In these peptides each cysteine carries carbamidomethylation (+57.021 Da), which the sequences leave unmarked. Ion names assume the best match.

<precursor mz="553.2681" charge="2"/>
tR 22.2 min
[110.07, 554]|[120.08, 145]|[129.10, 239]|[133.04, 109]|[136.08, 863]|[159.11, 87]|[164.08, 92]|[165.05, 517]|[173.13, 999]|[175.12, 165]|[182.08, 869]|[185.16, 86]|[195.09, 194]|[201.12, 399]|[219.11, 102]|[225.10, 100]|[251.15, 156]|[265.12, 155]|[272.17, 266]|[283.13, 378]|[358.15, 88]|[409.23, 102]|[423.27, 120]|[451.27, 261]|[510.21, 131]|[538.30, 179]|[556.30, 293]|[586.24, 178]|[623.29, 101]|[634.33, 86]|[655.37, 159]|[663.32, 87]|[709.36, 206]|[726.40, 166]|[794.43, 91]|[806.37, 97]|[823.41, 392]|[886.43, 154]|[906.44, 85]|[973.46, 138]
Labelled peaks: y1 at 182.08; y2 at 283.13; b2 at 201.12; b4 at 451.27; b5 at 538.30; b7 at 709.36; b8 at 823.41; y2-H2O at 265.12; b6-H2O at 634.33; b8-NH3 at 806.37; b9-H2O at 906.44; a2 at 173.13; a4 at 423.27; int. HS at 225.10; int. LH at 251.15; immonium H at 110.07; immonium Y at 136.08
Peptide call: SLLHSNGNTY - confident, 99%
Calculated monoisotopic mass: 1104.5200 Da
Precursor mass error: +1.5 ppm
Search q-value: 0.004
Termini: one end was not made by the enzyme
Order not fixed by the main ion series: S1-L2, L3-H4, N6-G7

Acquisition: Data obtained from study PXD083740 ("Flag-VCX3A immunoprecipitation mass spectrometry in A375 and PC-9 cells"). Sample from Homo sapiens. Sample details: material: nuclear extract; genotype: doxycycline-inducible 3xFlag-VCX3A; extract: anti-Flag immunoprecipitate. Protease: trypsin. Instrument used: Q Exactive HF. Fragmentation used: HCD.